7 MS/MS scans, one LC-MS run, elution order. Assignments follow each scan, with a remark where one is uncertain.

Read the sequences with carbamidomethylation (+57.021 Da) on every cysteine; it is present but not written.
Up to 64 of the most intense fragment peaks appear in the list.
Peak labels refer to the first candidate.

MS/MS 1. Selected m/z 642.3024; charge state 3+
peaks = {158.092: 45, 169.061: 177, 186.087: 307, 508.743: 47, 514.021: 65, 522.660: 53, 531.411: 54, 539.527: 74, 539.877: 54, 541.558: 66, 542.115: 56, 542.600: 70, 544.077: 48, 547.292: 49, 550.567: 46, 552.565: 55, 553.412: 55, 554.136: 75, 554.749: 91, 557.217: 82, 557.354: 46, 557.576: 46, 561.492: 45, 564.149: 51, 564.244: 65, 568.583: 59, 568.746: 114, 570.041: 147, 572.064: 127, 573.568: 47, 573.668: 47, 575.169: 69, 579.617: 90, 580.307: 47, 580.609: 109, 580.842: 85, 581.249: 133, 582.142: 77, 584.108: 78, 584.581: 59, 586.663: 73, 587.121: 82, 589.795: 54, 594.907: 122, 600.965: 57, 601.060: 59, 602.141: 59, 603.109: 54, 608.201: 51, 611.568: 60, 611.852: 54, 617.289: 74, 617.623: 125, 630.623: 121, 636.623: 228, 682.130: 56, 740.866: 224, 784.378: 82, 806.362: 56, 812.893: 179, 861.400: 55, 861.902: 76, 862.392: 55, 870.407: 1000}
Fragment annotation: none
Possible sequences: unidentified

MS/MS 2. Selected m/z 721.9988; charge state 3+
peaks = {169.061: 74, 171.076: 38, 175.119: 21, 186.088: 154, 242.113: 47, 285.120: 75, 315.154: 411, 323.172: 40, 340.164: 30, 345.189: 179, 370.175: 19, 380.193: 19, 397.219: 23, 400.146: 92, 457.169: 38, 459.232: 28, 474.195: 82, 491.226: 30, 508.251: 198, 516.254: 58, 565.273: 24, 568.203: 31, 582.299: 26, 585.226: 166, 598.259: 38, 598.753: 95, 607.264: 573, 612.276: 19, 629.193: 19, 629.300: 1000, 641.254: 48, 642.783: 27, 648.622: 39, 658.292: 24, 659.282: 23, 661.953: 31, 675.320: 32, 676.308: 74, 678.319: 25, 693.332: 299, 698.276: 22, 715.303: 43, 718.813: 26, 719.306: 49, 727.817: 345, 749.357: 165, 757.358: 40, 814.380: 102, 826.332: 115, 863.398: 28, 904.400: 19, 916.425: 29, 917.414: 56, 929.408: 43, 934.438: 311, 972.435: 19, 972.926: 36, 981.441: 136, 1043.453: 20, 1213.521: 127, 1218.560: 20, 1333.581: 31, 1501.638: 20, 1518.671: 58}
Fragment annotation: none
Possible sequences: unassigned

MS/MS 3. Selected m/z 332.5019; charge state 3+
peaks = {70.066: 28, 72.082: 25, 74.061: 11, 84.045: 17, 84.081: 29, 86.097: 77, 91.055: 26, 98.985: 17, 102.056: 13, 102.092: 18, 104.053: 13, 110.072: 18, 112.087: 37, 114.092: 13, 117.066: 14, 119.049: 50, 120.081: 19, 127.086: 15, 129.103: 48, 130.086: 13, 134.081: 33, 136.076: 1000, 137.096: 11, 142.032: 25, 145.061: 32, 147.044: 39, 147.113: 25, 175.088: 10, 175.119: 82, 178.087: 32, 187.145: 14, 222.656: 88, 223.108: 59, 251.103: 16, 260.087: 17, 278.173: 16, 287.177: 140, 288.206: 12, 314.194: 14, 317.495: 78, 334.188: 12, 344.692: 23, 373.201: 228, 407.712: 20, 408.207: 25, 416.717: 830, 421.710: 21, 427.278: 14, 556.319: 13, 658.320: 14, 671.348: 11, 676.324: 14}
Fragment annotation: 175.119 y1 | 222.656 y3^2+ | 287.177 y4^2+ | 344.692 y5^2+ | 373.201 y6^2+ | 416.717 y7^2+ | 251.103 b2 | 314.194 y2-NH3 | 427.278 y3-NH3 | 556.319 y4-NH3 | 278.173 y4-H2O^2+ | 671.348 y5-NH3 | 407.712 y7-H2O^2+ | 408.207 y7-NH3^2+ | 223.108 a2 | 117.066 internal-SG-CO | 145.061 internal-SG | 260.087 internal-SGD | 84.045 imm(E-H2O) | 86.097 imm(L/I) | 102.056 imm(E) | 112.087 imm(R-NH3) | 136.076 imm(Y)
Possible sequences: {"YSGDELRR": "98%"}
Mods: none; Calculated mass: 994.4832 Da; Source protein: Ucr-2.2 (WBGene00098223, A0A2A6C7M5); Order taken from the database: L6-R7

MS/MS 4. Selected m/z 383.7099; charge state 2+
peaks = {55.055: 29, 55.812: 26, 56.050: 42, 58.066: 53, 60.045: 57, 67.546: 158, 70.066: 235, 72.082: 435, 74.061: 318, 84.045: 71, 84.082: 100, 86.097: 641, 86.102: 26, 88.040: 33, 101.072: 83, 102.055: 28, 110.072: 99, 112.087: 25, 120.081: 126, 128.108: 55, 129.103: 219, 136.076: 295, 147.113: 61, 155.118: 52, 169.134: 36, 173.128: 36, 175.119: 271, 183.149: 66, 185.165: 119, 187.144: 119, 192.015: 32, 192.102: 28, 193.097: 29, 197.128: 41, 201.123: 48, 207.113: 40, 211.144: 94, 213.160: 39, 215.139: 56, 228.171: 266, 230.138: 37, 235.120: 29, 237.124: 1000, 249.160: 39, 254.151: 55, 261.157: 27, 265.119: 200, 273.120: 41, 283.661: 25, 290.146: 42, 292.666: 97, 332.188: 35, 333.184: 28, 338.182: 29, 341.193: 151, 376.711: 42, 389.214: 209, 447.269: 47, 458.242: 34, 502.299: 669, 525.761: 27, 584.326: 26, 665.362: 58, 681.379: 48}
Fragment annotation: 147.113 y1 | 332.188 y3 | 389.214 y4 | 502.299 y5 | 665.362 y6 | 333.184 y6^2+ | 265.119 b2 | 129.103 y1-H2O | 201.123 y2-NH3 | 74.061 a1 | 237.124 a2 | 84.082 imm(K-NH3) | 86.097 imm(L/I) | 136.076 imm(Y)
Possible sequences: {"TYIGNAK": "75%", "another sequence or form": "25%"}

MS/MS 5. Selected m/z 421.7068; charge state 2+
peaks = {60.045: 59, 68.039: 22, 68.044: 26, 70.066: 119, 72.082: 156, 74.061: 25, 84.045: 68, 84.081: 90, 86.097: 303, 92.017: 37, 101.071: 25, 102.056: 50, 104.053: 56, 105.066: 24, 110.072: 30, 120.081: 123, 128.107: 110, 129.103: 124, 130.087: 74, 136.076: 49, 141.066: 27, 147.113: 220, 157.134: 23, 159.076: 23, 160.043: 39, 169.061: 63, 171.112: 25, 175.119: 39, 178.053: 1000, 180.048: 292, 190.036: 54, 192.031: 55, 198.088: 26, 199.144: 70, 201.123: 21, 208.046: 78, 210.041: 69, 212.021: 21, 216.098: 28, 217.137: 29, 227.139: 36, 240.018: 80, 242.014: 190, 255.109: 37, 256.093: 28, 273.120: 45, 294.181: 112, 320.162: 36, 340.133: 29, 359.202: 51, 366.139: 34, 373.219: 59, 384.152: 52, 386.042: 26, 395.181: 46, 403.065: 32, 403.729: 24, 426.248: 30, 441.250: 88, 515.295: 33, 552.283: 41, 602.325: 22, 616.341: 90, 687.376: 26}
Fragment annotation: 147.113 y1 | 294.181 y2 | 441.250 y3 | 129.103 y1-H2O | 130.087 y1-NH3 | 552.283 y4-NH3 | 320.162 y5-NH3^2+ | 169.061 b2-H2O | 256.093 b3-H2O | 384.152 b4-H2O | 102.056 a1 | 159.076 a2 | 60.045 imm(S) | 84.045 imm(E-H2O) | 84.081 imm(K-NH3) | 101.071 imm(Q) | 120.081 imm(F)
Possible sequences: {"EGSQFFK": "45%", "another sequence or form": "55%"}

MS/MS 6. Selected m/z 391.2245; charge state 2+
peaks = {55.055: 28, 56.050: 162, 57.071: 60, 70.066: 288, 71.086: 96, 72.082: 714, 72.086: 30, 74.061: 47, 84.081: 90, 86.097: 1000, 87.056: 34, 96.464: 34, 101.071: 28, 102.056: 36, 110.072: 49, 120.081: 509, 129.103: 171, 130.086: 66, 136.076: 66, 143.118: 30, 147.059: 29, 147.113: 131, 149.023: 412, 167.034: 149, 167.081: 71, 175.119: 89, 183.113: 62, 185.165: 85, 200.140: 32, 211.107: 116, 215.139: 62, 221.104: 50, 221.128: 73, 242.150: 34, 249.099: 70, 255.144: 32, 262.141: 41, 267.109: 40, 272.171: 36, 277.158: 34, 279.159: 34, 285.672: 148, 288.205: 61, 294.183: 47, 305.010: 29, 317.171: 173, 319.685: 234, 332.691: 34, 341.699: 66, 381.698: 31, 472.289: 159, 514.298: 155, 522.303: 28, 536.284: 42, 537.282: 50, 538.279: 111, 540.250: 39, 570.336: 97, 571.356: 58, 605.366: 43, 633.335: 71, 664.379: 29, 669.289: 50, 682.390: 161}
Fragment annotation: none
Possible sequences: unidentified

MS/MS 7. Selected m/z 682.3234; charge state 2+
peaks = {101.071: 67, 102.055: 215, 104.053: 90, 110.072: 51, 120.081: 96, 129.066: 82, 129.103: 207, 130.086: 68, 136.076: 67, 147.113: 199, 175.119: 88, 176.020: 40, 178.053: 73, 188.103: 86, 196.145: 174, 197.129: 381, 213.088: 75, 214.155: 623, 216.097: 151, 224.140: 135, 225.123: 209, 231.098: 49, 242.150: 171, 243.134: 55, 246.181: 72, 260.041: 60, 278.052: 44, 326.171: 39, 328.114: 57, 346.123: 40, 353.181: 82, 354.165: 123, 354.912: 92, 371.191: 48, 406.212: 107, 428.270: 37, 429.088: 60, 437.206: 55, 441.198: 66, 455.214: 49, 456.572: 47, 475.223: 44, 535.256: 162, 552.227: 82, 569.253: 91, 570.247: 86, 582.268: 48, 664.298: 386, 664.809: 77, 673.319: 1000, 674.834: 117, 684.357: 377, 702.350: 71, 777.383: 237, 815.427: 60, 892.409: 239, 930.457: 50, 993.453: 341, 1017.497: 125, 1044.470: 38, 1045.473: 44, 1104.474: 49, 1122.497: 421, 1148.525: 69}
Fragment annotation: 147.113 y1 | 246.181 y2 | 406.212 y3 | 535.256 y4 | 664.298 y5 | 777.383 y6 | 892.409 y7 | 993.453 y8 | 1122.497 y9 | 242.150 b2 | 371.191 b3 | 129.103 y1-H2O | 130.086 y1-NH3 | 224.140 b2-H2O | 225.123 b2-NH3 | 353.181 b3-H2O | 354.165 b3-NH3 | 455.214 b4-NH3 | 569.253 b5-H2O | 101.071 a1 | 214.155 a2 | 673.319 precursor-H2O^2+ | 213.088 internal-ET-H2O | 231.098 internal-ET | 243.134 internal-IE | 328.114 internal-ETD-H2O | 346.123 internal-ETD | 102.055 imm(E)
Possible sequences: {"QIETDIEECVK": "99%"}
Mods: only the fixed ones; Calculated mass: 1362.6337 Da; Source protein: 26S proteasome regulatory subunit 7 (WBGene00275724, A0A2A6BSL2); Order taken from the database: Q1-I2

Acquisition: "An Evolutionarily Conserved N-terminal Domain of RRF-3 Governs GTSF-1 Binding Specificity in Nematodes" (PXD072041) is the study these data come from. Species in the dataset: Caenorhabditis briggsae and Pristionchus pacificus. The study tests whether the nematode GTSF-1 binds the RNA-dependent RNA polymerase RRF-3, rather than PIWI, across nematode species, and maps the binding domain. Immunoprecipitation with mass spectrometry of GTSF-1 from gravid adult lysates of C. briggsae and P. pacificus was compared with rabbit IgG control pull-downs or gtsf-1 deletion animals, with 4 biological replicates. Experimental condition: material: whole animals (gravid adults); genotype: wild type; treatment: IgG control (rabbit IgG); time: adult; extract: immunoprecipitation. Proteins were digested with trypsin. These are HCD spectra acquired on Q Exactive Plus.